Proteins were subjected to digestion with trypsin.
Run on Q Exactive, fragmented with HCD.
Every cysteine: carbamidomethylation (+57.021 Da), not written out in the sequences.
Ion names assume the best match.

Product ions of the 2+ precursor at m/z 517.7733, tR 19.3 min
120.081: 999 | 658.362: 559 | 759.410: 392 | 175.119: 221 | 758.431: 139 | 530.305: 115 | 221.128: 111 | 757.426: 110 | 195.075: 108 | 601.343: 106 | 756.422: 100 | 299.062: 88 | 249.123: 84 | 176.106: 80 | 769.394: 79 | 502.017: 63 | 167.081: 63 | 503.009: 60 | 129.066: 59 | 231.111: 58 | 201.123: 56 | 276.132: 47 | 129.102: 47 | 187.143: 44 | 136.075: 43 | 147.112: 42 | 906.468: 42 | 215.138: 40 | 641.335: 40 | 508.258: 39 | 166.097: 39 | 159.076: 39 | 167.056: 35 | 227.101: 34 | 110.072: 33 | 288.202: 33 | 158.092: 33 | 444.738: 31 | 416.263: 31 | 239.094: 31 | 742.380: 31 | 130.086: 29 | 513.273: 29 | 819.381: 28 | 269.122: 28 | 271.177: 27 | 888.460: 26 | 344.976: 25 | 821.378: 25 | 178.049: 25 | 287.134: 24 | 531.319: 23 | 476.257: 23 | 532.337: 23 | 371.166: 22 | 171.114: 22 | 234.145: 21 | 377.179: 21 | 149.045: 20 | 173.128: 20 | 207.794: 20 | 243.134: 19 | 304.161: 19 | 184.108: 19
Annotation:
175.119 → y(1)
288.202 → y(2)
416.263 → y(3)
530.305 → y(4)
601.343 → y(5)
658.362 → y(6)
759.410 → y(7)
906.468 → y(8)
129.066 → b(2)
276.132 → b(3)
377.179 → b(4)
158.092 → y(1)-NH3
271.177 → y(2)-NH3
513.273 → y(4)-NH3
641.335 → y(6)-NH3
742.380 → y(7)-NH3
888.460 → y(8)-H2O
444.738 → y(8)-H2O^2+
159.076 → internal TG
221.128 → internal FT-CO
231.111 → internal FT-H2O
249.123 → internal FT
371.166 → internal GANQ
120.081 → immonium F
Hits:
- GAFTGANQIR [0.99]
Formula: C44H71N15O14; Theoretical neutral mass: 1033.5305 Da; Share of listed intensity explained: 64%; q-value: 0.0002; Neutral mass: 1033.532 Da